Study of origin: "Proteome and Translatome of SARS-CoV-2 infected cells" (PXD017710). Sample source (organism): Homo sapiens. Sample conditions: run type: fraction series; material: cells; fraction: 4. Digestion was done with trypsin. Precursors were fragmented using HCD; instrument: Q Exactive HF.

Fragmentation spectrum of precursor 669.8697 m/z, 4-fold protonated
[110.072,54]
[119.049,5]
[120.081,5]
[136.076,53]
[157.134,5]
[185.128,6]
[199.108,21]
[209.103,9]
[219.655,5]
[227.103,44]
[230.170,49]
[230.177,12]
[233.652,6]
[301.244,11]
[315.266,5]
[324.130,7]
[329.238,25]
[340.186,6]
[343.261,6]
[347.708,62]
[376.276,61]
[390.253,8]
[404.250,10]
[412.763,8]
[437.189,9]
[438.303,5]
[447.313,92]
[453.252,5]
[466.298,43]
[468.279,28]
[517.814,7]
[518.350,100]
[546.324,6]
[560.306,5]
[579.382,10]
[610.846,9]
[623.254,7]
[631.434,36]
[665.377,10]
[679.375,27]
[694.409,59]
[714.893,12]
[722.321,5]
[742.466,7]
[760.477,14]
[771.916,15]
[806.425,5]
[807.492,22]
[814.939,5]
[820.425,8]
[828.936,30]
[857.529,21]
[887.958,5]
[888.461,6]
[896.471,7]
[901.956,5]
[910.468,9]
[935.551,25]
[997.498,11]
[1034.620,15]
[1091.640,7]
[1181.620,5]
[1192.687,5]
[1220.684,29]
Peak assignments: 110.07 [imm H], 136.08 [imm Y], 157.13 [int IA-CO], 185.13 [int IA], 199.11 [int PE-CO], 209.10 [int HA], 227.10 [int PE], 230.17 [cleaved tag], 233.65 [b2++], 301.24 [a1], 324.13 [int GEH], 329.24 [b1], 340.19 [int PEI], 347.71 [b4++], 376.28 [y1], 404.25 [b5++], 437.19 [int HANN], 438.30 [a2], 447.31 [y2], 453.25 [b10+++], 466.30 [b2], 468.28 [b6++], 517.81 [b7++], 518.35 [y3], 546.32 [b8++], 579.38 [b3], 610.85 [b9++], 631.43 [y4], 679.38 [b10++], 694.41 [b4], 714.89 [b11++], 742.47 [y5-H2O], 760.48 [y5], 771.92 [b12++], 807.49 [b5], 820.43 [b13-NH3++], 828.94 [b13++], 857.53 [y6], 901.96 [b14-NH3++], 910.47 [b14++], 935.55 [b6], 1034.62 [b7], 1091.64 [b8], 1192.69 [a9], 1220.68 [b9]
Leading candidate: [TMT6plex]-VHLDIQVGEHANNYPEIAAK[TMT6plex]
Probability: 0.99
Modifications: a TMT 6/10/11-plex tag on the N-terminus and a TMT 6/10/11-plex tag on K20 | Theoretical neutral mass: 2675.4437 Da | Error: +2.2 ppm | Neutral mass: 2675.450 Da